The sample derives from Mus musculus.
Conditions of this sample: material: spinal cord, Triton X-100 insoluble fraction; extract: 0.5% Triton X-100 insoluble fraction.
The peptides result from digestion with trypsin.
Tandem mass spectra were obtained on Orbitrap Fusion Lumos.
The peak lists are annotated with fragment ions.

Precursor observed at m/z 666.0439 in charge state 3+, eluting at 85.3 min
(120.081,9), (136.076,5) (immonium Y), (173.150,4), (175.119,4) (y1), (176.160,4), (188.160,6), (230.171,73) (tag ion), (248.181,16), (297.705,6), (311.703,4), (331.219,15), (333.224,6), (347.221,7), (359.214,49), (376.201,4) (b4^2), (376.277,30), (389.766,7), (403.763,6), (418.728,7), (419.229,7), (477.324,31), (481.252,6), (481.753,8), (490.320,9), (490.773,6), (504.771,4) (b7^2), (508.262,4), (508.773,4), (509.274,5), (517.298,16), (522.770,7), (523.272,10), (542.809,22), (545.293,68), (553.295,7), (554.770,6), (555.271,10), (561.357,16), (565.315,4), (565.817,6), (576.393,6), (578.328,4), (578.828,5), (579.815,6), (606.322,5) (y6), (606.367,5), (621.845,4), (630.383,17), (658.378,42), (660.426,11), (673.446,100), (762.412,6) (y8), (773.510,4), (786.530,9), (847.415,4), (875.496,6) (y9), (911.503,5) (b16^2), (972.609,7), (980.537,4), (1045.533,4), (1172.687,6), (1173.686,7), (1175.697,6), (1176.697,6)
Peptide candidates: {"[+229.1629]-YRSDGSLLLGVSSLSGR": 0.90}
Monoisotopic mass: 1995.0952 Da
Bonds covered: 6 of 16
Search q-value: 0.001
Protein match: Methylosome protein WDR77 (Wdr77, Q99J09)
Location: 36-52
Observed mass: 1995.110 Da